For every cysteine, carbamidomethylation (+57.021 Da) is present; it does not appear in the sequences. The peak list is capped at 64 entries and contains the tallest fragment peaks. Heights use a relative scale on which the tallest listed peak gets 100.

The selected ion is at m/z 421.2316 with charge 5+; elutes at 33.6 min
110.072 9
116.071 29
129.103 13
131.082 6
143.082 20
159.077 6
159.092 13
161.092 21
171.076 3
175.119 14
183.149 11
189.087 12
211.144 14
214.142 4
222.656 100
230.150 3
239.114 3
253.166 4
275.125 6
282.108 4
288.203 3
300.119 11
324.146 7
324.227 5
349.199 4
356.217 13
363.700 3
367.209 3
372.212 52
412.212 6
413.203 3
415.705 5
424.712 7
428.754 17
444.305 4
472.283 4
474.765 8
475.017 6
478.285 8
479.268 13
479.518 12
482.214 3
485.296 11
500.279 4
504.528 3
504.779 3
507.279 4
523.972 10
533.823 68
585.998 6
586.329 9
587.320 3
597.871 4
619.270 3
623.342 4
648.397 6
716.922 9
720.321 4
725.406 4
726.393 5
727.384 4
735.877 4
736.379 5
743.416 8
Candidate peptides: {"STGTWHHTKPLLPSDLRR": "99%"}
PTMs: none
Molecular formula: C93H148N30O26
Calculated mass: 2101.1181 Da
Source protein: Gigaxonin (GAN, Q9H2C0)
Position in protein: 550-567
Protein's organism: Homo sapiens
Observed mass: 2101.122 Da
Ion assignments:
- 110.072: immonium H
- 131.082: internal-TG-CO
- 159.077: internal-TG
- 159.092: immonium W
- 161.092: a(2)
- 171.076: b(2)-H2O
- 175.119: y(1)
- 183.149: internal-PL-CO
- 189.087: b(2)
- 211.144: internal-PL
- 214.142: y(3)-NH3++
- 222.656: y(3)++
- 230.150: internal-TK
- 239.114: internal-HT
- 275.125: internal-HH
- 282.108: internal-PSD-H2O
- 300.119: internal-PSD
- 324.146: internal-WH
- 324.227: internal-PLL
- 349.199: internal-HTK-H2O
- 356.217: y(9)+++
- 363.700: y(6)-NH3++
- 367.209: internal-HTK
- 372.212: y(6)++
- 413.203: internal-LPSD
- 428.754: y(7)++
- 444.305: y(3)
- 478.285: y(12)+++
- 482.214: internal-GTWH
- 485.296: y(8)++
- 523.972: y(13)+++
- 533.823: y(9)++
- 585.998: y(14)+++
- 586.329: y(14)+++ 13C
- 597.871: y(10)++
- 623.342: internal-PLLPSD
- 648.397: y(11)++
- 716.922: y(12)++
- 725.406: y(6)-H2O
- 726.393: y(6)-NH3
- 743.416: y(6)

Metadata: Taxon: Homo sapiens. Enzyme used for proteolysis: trypsin. Method used for fragmentation: HCD.